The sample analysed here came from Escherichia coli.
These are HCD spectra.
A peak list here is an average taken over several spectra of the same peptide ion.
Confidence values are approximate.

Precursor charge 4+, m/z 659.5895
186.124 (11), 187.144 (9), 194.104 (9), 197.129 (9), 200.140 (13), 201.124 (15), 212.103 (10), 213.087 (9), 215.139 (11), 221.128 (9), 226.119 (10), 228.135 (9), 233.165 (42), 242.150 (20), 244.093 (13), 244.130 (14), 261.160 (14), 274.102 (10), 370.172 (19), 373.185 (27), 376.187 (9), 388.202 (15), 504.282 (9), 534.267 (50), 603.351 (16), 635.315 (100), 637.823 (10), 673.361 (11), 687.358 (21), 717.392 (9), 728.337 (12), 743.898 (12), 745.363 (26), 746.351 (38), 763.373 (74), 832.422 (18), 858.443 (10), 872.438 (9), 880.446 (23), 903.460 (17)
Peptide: FIDKVNDAKENVLTDGIQTFPDR - firm
PTMs: none; Calculated mass: 2634.3289 Da; Matched intensity: 86%; Protein match: Putative glucose-6-phosphate 1-epimerase (yeaD, P39173); Position in protein: 184-206; Residues whose order the peaks leave open: F1-I2, K9-N11, T14-G16, P21-R23
Interpreted peaks: [(635.315, "y5"), (763.373, "y6"), (534.267, "y4"), (233.165, "a2"), (746.351, "y6-NH3"), (373.185, "y6-H2O++"), (745.363, "y6-H2O"), (880.446, "b16++"), (687.358, "b12++"), (242.150, "internal IQ"), (370.172, "y3-NH3"), (832.422, "b7"), (903.460, "b8"), (603.351, "b5"), (244.130, "b4-NH3++"), (261.160, "b2"), (244.093, "internal EN"), (200.140, "internal AK"), (743.898, "b13++"), (215.139, "internal LT"), (637.823, "b11++"), (274.102, "internal TDG"), (858.443, "y7-H2O"), (187.144, "internal LT-CO"), (197.129, "internal LT-H2O"), (194.104, "y3++"), (717.392, "b6"), (213.087, "internal PD"), (376.187, "b3"), (504.282, "b4")]